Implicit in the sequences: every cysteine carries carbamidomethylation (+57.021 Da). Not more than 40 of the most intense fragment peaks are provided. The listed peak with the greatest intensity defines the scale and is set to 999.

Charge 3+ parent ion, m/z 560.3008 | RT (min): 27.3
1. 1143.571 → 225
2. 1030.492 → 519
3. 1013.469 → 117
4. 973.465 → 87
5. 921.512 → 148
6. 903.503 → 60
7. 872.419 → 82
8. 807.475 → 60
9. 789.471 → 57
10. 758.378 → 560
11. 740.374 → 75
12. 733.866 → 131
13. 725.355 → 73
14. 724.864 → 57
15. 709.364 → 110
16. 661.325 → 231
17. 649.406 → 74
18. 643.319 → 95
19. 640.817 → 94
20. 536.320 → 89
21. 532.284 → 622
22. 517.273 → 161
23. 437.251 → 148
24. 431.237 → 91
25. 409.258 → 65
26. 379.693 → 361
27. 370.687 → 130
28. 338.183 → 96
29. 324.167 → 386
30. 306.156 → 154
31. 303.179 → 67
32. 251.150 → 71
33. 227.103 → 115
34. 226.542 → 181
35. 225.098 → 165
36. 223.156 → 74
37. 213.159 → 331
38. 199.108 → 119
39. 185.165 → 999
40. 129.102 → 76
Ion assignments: 303.179 -> y2 +RQ; 431.237 -> y3 +Q; 532.284 -> y4 +T; 661.325 -> y5 +E; 758.378 -> y6 +P; 379.693 -> y6^2; 872.419 -> y7 +N; 973.465 -> y8 +T; 1030.492 -> y9 +G; 1143.571 -> y10 +I; 640.817 -> y11^2 +H; 733.866 -> y13^2 +VS; 213.159 -> b2 +VI; 536.320 -> b5 +VSH; 649.406 -> b6 +I; 807.475 -> b8 +GT; 921.512 -> b9 +N; 643.319 -> y5-18; 740.374 -> y6-18; 370.687 -> y6-18^2; 1013.469 -> y9-17; 724.864 -> y13-18^2; 725.355 -> y13-17^2; 789.471 -> b8-18; 903.503 -> b9-18; 185.165 -> a2; 199.108 -> int(PE-28); 223.156 -> int(HI-28); 225.098 -> int(SH); 227.103 -> int(PE); 251.150 -> int(HI); 306.156 -> int(VSH-18); 324.167 -> int(VSH); 338.183 -> int(SHI); 437.251 -> int(IVSH)
Peptide: VIVSHIGTNPETQRQ
Est. probability: 0.99
Alternative assignments: none
Mods: none | Molecular formula: C71H119N23O24 | Calculated mass: 1677.8798 Da | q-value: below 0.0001 | Protein match: 3-oxoacid CoA-transferase, A subunit (Ferpe_0536, H9UAY1) | Protein's organism: Fervidobacterium pennivorans | Residues whose order the peaks leave open: V1-I2, V3-S4, R14-Q15

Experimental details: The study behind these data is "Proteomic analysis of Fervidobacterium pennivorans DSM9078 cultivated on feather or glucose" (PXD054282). Sample organism: Fervidobacterium pennivorans DSM 9078. Sample conditions: strain: DSM 9078; genome: CP003260. Digestion of the proteins employed trypsin. Data were collected on Orbitrap Exploris 480.